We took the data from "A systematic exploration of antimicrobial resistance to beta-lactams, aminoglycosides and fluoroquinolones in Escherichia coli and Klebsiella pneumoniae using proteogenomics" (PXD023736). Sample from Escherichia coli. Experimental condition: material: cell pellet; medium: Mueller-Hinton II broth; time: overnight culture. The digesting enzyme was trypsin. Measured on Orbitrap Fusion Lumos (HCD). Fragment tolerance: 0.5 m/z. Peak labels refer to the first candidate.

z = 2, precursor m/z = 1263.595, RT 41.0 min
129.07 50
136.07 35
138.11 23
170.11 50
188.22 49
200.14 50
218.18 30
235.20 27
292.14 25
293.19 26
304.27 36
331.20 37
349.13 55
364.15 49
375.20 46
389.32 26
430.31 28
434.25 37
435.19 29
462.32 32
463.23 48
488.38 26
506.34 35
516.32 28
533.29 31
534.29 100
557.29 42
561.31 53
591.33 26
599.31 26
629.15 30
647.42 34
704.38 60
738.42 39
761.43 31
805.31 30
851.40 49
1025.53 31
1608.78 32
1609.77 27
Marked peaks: {"y5": 557.29, "y10": 1025.53, "y15": 1608.78, "b2 +MC(cam)": 292.14, "b3 +G": 349.13, "b4 +L": 462.32, "b5 +V": 561.31, "b3-H2O": 331.20, "a4": 434.25, "a5": 533.29, "b7 or y15^2+": 805.31, "Imm-Y": 136.07, "y15 iso1": 1609.77}
ID: MC(cam)GLVMLLPHGYEGQGPEHSSAR
P(correct): 90%
PTMs: carbamidomethylation on C2
Theoretical neutral mass: 2525.1614 Da
Intensity explained: 31%
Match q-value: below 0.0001
Organism: Escherichia coli
Order not fixed by the main ion series: M1-C2, M6-L8, P9-E13, G14-E18, H19-R23